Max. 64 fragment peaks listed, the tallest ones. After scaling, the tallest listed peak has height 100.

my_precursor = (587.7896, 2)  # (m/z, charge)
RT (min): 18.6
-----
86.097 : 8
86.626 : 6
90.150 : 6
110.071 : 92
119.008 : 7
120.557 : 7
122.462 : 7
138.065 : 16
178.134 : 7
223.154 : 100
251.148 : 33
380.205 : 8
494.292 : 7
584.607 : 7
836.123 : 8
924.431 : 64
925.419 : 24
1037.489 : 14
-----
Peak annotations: {"86.097": "L/I immonium", "110.071": "H immonium", "223.154": "a2+", "251.148": "b2+", "380.205": "b3-H2O+", "924.431": "y7+"}
Candidate: HIFVC[Carbamidomethyl]TNQR (prob. 60%)
Neutral mass: 1173.565 Da

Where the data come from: The material is from Nitrospira moscoviensis. Conditions of this sample: run type: fraction series; strain: M-1; genome: NZ_CP011801.1; material: cells; medium: NOB mineral salts medium with nitrite; setting: membrane bioreactor, steady state; extract: soluble protein fraction, high pH reversed-phase fractionated; fraction: high pH fraction 5. Proteolysis was carried out with trypsin. MS/MS acquired on Q Exactive.